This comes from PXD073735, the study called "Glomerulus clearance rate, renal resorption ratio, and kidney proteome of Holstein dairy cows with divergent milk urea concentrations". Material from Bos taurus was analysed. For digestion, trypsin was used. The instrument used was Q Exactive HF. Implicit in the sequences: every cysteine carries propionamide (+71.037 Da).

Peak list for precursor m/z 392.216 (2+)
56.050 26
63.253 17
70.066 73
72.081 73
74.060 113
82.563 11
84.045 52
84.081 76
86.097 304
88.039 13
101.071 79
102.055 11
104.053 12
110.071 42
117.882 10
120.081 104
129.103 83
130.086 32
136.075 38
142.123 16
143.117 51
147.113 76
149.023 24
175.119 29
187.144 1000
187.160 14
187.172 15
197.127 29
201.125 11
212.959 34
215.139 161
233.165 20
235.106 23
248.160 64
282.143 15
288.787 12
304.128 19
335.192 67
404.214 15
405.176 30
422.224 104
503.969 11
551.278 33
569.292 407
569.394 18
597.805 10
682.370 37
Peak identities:
74.060 → a1+
84.081 → imm. K-NH3
86.097 → imm. L/I
120.081 → imm. F
129.103 → y1-H2O+
130.086 → y1-NH3+
147.113 → y1+
187.144 → a2+
197.127 → b2-H2O+
201.125 → internal-LS
215.139 → b2+
235.106 → internal-SF
248.160 → y2+
335.192 → y3+
551.278 → y5-H2O+
569.292 → y5+
682.370 → y6+
Peptide: TLSFSTK (confidence 0.85) / TLFSSTK (confidence 0.10)
Two adjacent residues could be the other way round.
Mods: none | Monoisotopic mass: 782.4174 Da | Share of listed intensity explained: 75% | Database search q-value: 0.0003 | Source protein: Kinesin family member 26B (KIF26B, F1MNK8) | Location: 1676-1682 | Neutral mass: 782.417 Da | Residues whose order the peaks leave open: S3-F4